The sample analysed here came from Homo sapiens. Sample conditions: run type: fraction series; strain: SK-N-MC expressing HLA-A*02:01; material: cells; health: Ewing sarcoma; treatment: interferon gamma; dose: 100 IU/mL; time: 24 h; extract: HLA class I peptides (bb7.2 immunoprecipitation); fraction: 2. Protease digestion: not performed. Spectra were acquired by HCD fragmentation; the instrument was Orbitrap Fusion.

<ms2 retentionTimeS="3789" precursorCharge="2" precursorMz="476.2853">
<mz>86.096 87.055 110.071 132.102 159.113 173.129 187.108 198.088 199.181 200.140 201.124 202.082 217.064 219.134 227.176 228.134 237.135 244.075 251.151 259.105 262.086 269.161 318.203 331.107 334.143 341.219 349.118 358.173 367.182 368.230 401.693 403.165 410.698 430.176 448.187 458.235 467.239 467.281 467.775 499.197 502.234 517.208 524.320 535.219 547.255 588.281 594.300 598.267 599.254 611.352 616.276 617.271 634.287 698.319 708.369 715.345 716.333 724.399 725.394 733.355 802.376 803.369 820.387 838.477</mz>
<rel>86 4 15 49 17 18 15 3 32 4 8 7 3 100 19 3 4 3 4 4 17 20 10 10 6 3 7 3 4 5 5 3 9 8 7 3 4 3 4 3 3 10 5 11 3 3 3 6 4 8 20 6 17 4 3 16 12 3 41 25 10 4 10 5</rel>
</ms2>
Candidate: LLNSGVVHL
Est. probability: 0.99
Modifications: none; Theoretical neutral mass: 950.5549 Da; Error: +1.2 ppm; Backbone bonds with an ion: 7 of 8; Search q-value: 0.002
Matched peaks: [(86.10, "L/I immonium"), (87.06, "N immonium"), (110.07, "H immonium"), (132.10, "y1"), (199.18, "a2"), (227.18, "b2"), (251.15, "y2-H2O"), (259.11, "int. NSG"), (269.16, "y2"), (341.22, "b3"), (358.17, "int. NSGV"), (368.23, "y3"), (467.28, "p-H2O^2"), (467.78, "p-NH3^2"), (524.32, "y5"), (611.35, "y6"), (708.37, "y7-NH3"), (725.39, "y7"), (838.48, "y8")]
Probably mixed in: SVM(ox)NSVVSL (2+, m/z 476.24): b2 187.11, y2 219.13, y3 318.20, b3 334.14, b4 448.19, b5 535.22, b6 634.29, b7 733.36, b8 820.39